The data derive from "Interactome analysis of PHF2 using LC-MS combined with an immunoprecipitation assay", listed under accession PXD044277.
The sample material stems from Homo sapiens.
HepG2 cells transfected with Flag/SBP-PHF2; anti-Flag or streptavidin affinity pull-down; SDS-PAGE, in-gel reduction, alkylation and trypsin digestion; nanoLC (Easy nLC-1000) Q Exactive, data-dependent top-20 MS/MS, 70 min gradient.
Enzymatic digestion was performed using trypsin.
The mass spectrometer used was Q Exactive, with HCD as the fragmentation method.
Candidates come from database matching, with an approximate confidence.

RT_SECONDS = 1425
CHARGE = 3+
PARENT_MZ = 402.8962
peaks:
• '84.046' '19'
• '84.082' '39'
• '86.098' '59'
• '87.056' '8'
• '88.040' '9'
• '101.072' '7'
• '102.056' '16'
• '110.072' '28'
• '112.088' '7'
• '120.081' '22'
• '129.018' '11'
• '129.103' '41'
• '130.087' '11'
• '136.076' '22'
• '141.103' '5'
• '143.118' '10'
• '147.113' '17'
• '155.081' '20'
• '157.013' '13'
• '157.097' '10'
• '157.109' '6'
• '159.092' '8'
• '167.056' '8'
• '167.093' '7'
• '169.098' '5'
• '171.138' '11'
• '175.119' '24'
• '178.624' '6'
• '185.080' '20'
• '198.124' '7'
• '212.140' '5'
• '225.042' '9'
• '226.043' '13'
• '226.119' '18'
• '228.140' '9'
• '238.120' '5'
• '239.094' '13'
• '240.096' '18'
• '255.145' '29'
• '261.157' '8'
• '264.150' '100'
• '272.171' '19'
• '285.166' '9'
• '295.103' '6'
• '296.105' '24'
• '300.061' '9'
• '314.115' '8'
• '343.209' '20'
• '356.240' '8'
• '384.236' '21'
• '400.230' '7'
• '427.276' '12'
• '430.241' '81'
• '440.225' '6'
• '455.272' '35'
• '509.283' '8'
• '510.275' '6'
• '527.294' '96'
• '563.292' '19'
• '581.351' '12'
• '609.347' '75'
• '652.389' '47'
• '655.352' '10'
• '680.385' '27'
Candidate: RQVAPGAPSAPR [near certain]
PTMs: none
Chemical formula: C51H87N19O15
Source protein: Protein LSM14 homolog A (LSM14A, Q8ND56)
Residues: 258-269
Peak assignments:
mz,ion
84.046,imm Q-NH3
101.072,imm Q
112.088,imm R-NH3
141.103,internal-AP-CO
155.081,internal-PG
157.109,y1-H2O
169.098,internal-AP
175.119,y1
226.119,internal-APG
228.140,b4^2+
255.145,y2-NH3
264.150,y5^2+
272.171,y2
285.166,b2
343.209,y3
356.240,a3
384.236,b3
427.276,a4
430.241,y4
455.272,b4
509.283,y5-H2O
527.294,y5
581.351,a6
609.347,b6
652.389,a7
655.352,y7
680.385,b7